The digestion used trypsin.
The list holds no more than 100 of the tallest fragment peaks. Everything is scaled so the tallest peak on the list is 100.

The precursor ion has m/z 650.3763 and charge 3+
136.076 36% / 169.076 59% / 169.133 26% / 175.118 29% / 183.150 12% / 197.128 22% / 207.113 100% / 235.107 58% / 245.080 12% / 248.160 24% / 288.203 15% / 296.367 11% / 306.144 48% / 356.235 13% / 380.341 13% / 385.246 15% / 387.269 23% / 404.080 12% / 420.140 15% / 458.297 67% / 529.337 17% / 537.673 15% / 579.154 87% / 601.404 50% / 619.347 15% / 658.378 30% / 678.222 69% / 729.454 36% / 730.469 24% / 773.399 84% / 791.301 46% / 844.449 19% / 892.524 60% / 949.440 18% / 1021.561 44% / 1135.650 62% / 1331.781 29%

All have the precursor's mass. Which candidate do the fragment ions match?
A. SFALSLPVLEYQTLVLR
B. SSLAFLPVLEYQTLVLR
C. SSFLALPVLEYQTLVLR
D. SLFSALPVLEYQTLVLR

Selected: A, SFALSLPVLEYQTLVLR. Matched ions (b and y): 10 for A, 8 for B, 8 for C and 8 for D.

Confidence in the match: near certain, 99%
Fragment ions: imm. Y (136.076), y1 (175.118), a2 (207.113), b2 (235.107), y2 (288.203), b3 (306.144), y6-H2O 2+ (356.235), int. ALSL (385.246), y3 (387.269), y5 (601.404), b6 (619.347), y6 (729.454), y7 (892.524), y8 (1021.561)